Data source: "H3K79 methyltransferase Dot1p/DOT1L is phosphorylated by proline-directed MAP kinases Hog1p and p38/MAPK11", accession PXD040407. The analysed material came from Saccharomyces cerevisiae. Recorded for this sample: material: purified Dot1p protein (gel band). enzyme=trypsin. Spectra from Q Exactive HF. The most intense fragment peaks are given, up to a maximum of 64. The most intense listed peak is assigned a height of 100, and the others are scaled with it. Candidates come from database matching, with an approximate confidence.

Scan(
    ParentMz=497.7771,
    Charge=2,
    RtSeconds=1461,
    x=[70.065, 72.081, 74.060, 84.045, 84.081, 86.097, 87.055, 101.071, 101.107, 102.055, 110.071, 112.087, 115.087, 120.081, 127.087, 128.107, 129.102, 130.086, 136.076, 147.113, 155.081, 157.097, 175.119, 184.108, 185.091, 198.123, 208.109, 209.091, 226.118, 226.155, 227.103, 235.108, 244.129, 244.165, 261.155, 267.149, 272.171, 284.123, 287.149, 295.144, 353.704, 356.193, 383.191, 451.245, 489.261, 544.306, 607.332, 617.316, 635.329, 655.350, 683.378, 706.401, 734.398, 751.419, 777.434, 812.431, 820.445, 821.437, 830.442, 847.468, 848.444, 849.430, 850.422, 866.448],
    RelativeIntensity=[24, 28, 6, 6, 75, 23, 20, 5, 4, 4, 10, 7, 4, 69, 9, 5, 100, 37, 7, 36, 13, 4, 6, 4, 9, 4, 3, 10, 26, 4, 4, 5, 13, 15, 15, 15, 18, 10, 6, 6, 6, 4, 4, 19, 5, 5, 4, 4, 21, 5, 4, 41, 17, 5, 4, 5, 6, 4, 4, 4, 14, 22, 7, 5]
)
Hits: {"FFRPSVNK": "99%"}
Modified residues: none; Calculated monoisotopic mass: 993.5396 Da; Matched intensity: 66%; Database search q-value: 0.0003; Source protein: Serine/threonine-protein kinase HRK1 (HRK1, Q08732); Protein positions: 129-136; Observed mass: 993.540 Da; Order taken from the database: P4-S5
Peak annotations: imm(P) at 70.07, imm(V) at 72.08, imm(K-NH3) at 84.08, imm(N) at 87.06, imm(K) at 101.11, imm(R-NH3) at 112.09, imm(F) at 120.08, y1-H2O at 129.10, y1-NH3 at 130.09, y1 at 147.11, y2-NH3 at 244.13, y2 at 261.16, a2 at 267.15, b2 at 295.14, b3 at 451.25, precursor-NH3²⁺ at 489.26, y5 at 544.31, a5 at 607.33, b5-H2O at 617.32, b5 at 635.33, y6-NH3 at 683.38, a6 at 706.40, b6 at 734.40, a7 at 820.45, b7 at 848.44